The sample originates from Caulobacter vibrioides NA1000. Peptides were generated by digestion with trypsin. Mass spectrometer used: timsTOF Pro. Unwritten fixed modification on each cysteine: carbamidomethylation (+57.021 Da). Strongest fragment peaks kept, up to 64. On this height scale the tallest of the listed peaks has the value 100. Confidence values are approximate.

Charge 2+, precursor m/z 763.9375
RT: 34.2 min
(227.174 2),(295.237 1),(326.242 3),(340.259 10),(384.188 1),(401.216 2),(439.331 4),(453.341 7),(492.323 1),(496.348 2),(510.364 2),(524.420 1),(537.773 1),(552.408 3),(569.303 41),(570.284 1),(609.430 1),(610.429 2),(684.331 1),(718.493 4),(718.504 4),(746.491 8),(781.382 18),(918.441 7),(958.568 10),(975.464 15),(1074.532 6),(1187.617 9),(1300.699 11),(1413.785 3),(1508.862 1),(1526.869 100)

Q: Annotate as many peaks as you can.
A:
| m/z | ion |
|---|---|
| 227.174 | b2 |
| 326.242 | internal ILV |
| 340.259 | b3 |
| 384.188 | y3-17 |
| 401.216 | y3 |
| 439.331 | internal LILV |
| 453.341 | b4 |
| 524.420 | a5 |
| 537.773 | y10^2 |
| 552.408 | b5 |
| 569.303 | y5 |
| 609.430 | b6 |
| 684.331 | y6 |
| 718.493 | a7 |
| 746.491 | b7 |
| 781.382 | y7 |
| 918.441 | y8 |
| 958.568 | b9 |
| 975.464 | y9 |
| 1074.532 | y10 |
| 1187.617 | y11 |
| 1300.699 | y12 |
| 1413.785 | y13 |
| 1526.869 | precursor |

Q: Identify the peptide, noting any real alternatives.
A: ILILVGHPDPAPER (confidence 99%)

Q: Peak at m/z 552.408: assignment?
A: The peak at m/z 552.408 is the ion b5, which here means the first 5 residues (ILILV), charge 1+.

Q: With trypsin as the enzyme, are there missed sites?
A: Zero.

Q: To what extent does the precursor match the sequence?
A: The computed m/z is 763.9381; the error is therefore -0.8 ppm.